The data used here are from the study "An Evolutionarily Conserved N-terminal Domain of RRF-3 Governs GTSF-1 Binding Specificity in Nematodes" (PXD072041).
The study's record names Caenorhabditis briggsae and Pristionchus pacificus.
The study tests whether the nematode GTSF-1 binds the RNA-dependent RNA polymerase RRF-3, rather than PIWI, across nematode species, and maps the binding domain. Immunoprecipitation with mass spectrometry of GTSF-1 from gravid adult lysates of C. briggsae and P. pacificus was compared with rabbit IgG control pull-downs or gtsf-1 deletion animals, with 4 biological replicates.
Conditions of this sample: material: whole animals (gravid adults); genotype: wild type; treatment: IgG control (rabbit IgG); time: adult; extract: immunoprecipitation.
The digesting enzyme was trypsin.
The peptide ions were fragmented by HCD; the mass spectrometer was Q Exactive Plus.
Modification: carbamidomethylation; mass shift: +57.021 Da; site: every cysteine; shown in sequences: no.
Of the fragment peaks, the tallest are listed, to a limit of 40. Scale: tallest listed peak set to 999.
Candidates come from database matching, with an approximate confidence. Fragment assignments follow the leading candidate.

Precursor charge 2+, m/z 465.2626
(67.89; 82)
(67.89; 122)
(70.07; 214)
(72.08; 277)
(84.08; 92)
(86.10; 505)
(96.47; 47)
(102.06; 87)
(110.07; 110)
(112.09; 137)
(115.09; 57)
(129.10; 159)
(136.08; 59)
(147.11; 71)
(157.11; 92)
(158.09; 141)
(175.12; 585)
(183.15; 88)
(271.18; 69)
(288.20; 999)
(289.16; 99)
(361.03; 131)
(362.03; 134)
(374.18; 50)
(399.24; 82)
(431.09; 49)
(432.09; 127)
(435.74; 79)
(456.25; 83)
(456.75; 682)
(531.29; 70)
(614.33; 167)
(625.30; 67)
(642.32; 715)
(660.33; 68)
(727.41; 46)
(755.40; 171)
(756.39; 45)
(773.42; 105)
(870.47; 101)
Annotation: 288.20 y2, 642.32 b5, 456.75 parent-NH3²⁺, 175.12 y1, 86.10 immonium L/I, 755.40 b6, 614.33 a5, 158.09 y1-NH3, 112.09 immonium R-NH3, 773.42 y6, 157.11 y1-H2O, 102.06 immonium E, 456.25 parent-H2O²⁺, 399.24 b3, 531.29 y4, 271.18 y2-NH3, 660.33 y5, 625.30 b5-NH3, 727.41 a6, 756.39 y6-NH3
Rank 1: RIENELR (0.99)
Chemical formula: C38H68N14O13; Theoretical neutral mass: 928.5090 Da; Precursor mass error: +1.7 ppm; Matched intensity: 70%; Protein: RNA helicase (WBGene00092157, A0A8R1Y4V8); Protein positions: 387-393; Neutral mass: 928.511 Da; Order taken from the database: N4-E5